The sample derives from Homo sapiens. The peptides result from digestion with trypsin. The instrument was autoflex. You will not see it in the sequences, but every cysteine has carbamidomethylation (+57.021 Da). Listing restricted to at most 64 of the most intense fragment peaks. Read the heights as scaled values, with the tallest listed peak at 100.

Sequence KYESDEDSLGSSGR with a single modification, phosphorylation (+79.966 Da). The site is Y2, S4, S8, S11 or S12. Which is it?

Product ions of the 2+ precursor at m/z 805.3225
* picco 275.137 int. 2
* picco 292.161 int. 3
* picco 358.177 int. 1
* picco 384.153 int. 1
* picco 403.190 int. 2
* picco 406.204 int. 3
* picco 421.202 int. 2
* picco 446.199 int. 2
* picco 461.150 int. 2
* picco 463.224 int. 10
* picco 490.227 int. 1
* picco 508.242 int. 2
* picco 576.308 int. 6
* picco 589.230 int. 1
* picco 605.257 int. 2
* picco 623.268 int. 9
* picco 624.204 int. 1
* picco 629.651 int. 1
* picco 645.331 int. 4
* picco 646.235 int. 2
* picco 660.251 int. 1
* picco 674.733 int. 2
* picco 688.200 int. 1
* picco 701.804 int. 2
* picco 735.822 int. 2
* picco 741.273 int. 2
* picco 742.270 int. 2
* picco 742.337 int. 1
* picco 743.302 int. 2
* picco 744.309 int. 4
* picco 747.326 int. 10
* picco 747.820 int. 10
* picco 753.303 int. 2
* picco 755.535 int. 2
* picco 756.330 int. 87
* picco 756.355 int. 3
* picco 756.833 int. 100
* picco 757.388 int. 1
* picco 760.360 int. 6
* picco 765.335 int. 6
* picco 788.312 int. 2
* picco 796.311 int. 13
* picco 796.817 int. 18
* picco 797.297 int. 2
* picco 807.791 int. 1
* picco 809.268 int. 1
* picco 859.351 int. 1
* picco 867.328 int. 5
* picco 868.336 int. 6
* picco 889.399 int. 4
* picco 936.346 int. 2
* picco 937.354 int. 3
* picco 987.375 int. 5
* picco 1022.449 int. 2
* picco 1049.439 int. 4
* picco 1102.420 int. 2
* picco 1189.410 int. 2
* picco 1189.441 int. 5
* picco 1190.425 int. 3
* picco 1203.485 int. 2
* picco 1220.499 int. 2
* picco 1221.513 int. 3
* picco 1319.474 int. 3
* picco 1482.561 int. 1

The signal assigned to y4 at 406.204, y5 at 463.224 and y6 at 576.308 is compatible with S8 and not with S11. On the basis of b5 at 623.268, b7 at 867.328 and y9 at 987.375, the site that fits is S8, not S4. Take y4 at 406.204, y5 at 463.224 and y6 at 576.308: this evidence fits S8 and not S12. The site of modification is S8; the peptide is KYESDEDS(ph)LGSSGR.

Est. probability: 99%
Assignments:
275.137  b2-17
292.161  b2
403.190  b3-18
406.204  y4
421.202  b3
446.199  y5-17
461.150  internal ESDE
463.224  y5
490.227  b4-18
508.242  b4
576.308  y6
605.257  b5-18
623.268  b5
645.331  y7-98
646.235  b11^2
741.273  y13^2
743.302  y7
756.330  p-98^2
756.833  p-98^2 isotope
760.360  y8-98
796.311  p-18^2
796.817  p-17^2
867.328  b7
889.399  y9-98
936.346  b8-98
987.375  y9
1049.439  b9-98
1102.420  y10
1189.441  y11
1220.499  y12-98